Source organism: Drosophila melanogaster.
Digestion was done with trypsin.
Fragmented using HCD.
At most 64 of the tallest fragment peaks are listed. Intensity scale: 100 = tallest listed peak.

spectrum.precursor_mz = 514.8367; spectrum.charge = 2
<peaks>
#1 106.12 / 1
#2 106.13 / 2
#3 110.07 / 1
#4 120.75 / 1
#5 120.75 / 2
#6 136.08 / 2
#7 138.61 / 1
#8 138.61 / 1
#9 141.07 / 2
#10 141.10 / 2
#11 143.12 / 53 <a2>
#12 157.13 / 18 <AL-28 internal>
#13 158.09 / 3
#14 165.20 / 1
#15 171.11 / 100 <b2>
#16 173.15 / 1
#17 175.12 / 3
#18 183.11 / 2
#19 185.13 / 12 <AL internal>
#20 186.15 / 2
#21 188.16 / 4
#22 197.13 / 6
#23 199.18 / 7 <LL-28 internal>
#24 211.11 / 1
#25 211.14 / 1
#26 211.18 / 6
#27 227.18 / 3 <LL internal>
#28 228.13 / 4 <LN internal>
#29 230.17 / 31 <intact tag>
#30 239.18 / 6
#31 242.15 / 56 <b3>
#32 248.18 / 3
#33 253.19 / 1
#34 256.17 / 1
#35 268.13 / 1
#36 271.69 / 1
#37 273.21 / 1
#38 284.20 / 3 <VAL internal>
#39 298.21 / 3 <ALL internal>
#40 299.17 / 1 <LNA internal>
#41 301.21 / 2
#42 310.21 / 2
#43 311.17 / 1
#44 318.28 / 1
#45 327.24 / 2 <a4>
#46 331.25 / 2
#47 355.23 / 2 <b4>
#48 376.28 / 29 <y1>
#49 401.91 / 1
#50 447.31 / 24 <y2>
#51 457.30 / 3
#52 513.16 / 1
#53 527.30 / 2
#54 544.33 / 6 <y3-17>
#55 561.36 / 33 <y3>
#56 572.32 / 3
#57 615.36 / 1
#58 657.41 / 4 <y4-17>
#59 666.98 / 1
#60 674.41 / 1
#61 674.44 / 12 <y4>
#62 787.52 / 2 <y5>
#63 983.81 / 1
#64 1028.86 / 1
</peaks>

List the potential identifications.
AVALLNAK[+229.1629] (99%)

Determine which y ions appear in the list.
y1, y2, y3, y4 and y5.

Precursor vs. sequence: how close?
The error is -0.4 ppm relative to the theoretical m/z of 514.8369.

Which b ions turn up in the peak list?
b2, b3 and b4.